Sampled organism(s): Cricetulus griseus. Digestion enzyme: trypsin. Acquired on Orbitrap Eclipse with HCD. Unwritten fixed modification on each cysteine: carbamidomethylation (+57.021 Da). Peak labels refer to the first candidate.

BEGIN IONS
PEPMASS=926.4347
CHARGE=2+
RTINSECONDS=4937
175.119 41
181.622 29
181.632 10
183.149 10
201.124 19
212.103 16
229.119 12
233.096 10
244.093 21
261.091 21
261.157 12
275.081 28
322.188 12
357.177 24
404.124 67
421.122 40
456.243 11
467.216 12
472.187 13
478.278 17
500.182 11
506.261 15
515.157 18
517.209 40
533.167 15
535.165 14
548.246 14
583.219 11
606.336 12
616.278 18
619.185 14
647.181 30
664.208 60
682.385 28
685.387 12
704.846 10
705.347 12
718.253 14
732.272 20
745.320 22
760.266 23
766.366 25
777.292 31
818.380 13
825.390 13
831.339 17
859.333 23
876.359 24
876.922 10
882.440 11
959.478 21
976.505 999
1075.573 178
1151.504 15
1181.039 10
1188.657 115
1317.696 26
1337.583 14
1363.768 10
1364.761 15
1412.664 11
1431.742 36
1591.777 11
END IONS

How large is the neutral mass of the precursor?
(m/z − 1.00728) × 2 = 1850.855 Da.

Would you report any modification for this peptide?
No reportable modification.

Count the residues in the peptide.
15 residues long.

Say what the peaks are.
* 175.119 = y1 +R
* 322.188 = y2 +F
* 478.278 = y4 +GV
* 606.336 = y5 +Q
* 766.366 = y6 +C
* 976.505 = y8 +PL
* 1075.573 = y9 +V
* 1188.657 = y10 +L
* 1317.696 = y11 +E
* 1431.742 = y12 +N
* 1591.777 = y13 +C
* 261.091 = b2 +ME
* 421.122 = b3 +C
* 535.165 = b4 +N
* 664.208 = b5 +E
* 777.292 = b6 +L
* 876.359 = b7 +V
* 959.478 = y8-NH3
* 647.181 = b5-NH3
* 760.266 = b6-NH3
* 859.333 = b7-NH3
* 233.096 = a2
* 244.093 = NE internal
* 275.081 = CN internal
* 357.177 = NEL internal
* 404.124 = ECN internal
* 456.243 = NELV internal
* 517.209 = CNEL internal
* 533.167 = ECNE internal

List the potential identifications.
MECNELVPLCQGVFR
Assignment confidence: almost certain, 99%

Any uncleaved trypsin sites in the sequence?
Missed sites: 0.

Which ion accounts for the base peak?
For m/z 976.505, the assignment is y8: the last 8 residues (PLCQGVFR), charge 1+.

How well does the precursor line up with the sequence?
The calculated value is m/z 926.4311, and the resulting error is +3.8 ppm.